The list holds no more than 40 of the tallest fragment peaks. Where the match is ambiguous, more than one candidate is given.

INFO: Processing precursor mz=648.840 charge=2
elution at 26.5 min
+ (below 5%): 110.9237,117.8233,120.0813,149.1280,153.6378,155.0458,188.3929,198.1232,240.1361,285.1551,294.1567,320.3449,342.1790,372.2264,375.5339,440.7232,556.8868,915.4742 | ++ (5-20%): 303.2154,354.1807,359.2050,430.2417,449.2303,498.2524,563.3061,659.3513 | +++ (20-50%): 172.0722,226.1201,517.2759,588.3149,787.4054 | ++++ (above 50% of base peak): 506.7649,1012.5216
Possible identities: {"GNLPQQAASAPSR": "confident, 99%"}
Theoretical neutral mass: 1295.6582 Da; Backbone bonds with an ion: 9 of 12; Protein: Apoptosis-stimulating of p53 protein 2 (TP53BP2, Q13625); Residues: 331-343; Protein's organism: Homo sapiens; Order not fixed by the main ion series: G1-N2, P11-R13
Fragment annotation: 359.2050 (y3), 430.2417 (y4), 517.2759 (y5), 588.3149 (y6), 659.3513 (y7), 787.4054 (y8), 915.4742 (y9), 1012.5216 (y10), 506.7649 (y10^2+), 563.3061 (y11^2+), 172.0722 (b2), 285.1551 (b3), 342.1790 (y3-NH3), 449.2303 (y9-H2O^2+), 498.2524 (y10-NH3^2+), 155.0458 (b2-NH3), 198.1232 (int(PQ-CO)), 226.1201 (int(PQ)), 354.1807 (int(PQQ))

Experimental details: Sample from Homo sapiens. Note that fragmentation was by HCD.